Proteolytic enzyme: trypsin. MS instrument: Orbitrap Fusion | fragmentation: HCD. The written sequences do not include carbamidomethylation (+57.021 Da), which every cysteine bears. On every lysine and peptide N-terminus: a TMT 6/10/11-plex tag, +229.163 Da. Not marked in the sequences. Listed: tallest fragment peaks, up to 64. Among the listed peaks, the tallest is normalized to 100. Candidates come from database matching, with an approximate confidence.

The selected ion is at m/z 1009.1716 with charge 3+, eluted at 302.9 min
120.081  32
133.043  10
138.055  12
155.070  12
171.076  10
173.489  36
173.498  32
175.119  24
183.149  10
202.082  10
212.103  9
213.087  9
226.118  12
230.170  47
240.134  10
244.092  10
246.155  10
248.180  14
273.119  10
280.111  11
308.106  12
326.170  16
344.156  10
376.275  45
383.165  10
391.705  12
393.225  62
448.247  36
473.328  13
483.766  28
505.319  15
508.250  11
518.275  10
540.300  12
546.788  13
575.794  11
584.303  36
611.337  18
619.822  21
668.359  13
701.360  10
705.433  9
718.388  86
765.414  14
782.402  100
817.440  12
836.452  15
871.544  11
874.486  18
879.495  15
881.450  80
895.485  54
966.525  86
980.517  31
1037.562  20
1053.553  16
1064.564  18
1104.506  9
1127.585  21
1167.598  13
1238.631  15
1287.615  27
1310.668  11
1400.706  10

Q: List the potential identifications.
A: YFAGNLASGGAAGATSLCFVYPLDFAR - confident

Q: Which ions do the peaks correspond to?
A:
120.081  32 imm. F
133.043  10 imm. C(cam)
138.055  12 unknown
155.070  12 unknown
171.076  10 unknown
173.489  36 unknown
173.498  32 unknown
175.119  24 y1
183.149  10 unknown
202.082  10 internal SGG
212.103  9 unknown
213.087  9 unknown
226.118  12 unknown
230.170  47 whole tag
240.134  10 unknown
244.092  10 unknown
246.155  10 y2
248.180  14 unknown
273.119  10 internal ASGG
280.111  11 internal CF-CO
308.106  12 internal CF
326.170  16 internal PLD
344.156  10 unknown
376.275  45 unknown
383.165  10 unknown
391.705  12 unknown
393.225  62 y3
448.247  36 unknown
473.328  13 unknown
483.766  28 unknown
505.319  15 unknown
508.250  11 y4
518.275  10 unknown
540.300  12 b2
546.788  13 unknown
575.794  11 unknown
584.303  36 unknown
611.337  18 b3
619.822  21 unknown
668.359  13 b4
701.360  10 y6-NH3
705.433  9 unknown
718.388  86 y6
765.414  14 unknown
782.402  100 b5
817.440  12 unknown
836.452  15 unknown
871.544  11 unknown
874.486  18 unknown
879.495  15 unknown
881.450  80 y7
895.485  54 b6
966.525  86 b7
980.517  31 y8
1037.562  20 unknown
1053.553  16 b8
1064.564  18 unknown
1104.506  9 unknown
1127.585  21 y9
1167.598  13 b10
1238.631  15 b11
1287.615  27 y10
1310.668  11 unknown
1400.706  10 y11

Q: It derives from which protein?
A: ADP/ATP translocase 3 (SLC25A6, Q6QRN9), residues 112 to 138; number of other genes with the same peptide: 7.

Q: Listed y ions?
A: y1, y2, y3, y4, y6, y7, y8, y9, y10 and y11.

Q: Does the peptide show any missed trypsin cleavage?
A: Count: 0.